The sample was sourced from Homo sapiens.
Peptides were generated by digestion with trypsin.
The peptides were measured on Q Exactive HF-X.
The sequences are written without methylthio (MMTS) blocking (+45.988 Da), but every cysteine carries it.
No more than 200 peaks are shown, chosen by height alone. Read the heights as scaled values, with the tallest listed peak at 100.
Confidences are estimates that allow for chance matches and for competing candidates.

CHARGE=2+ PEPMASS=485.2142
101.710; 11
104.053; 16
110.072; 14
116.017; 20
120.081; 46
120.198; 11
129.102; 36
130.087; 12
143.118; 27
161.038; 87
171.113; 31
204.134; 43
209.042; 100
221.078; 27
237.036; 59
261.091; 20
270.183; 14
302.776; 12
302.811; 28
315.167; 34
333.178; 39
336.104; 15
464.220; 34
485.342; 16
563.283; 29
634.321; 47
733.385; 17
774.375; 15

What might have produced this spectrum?
1) SCVAVMEGK (confidence 0.99)

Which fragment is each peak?
104.053 imm M, 129.102 y1-18, 130.087 y1-17, 143.118 int(VA-28), 171.113 int(VA), 204.134 y2, 209.042 a2, 237.036 b2, 261.091 int(ME), 270.183 int(VAV), 315.167 y3-18, 333.178 y3, 336.104 b3, 464.220 y4, 563.283 y5, 634.321 y6, 733.385 y7

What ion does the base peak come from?
At m/z 209.042: a2, corresponding to the first 2 residues (SC), charge 1+, minus CO.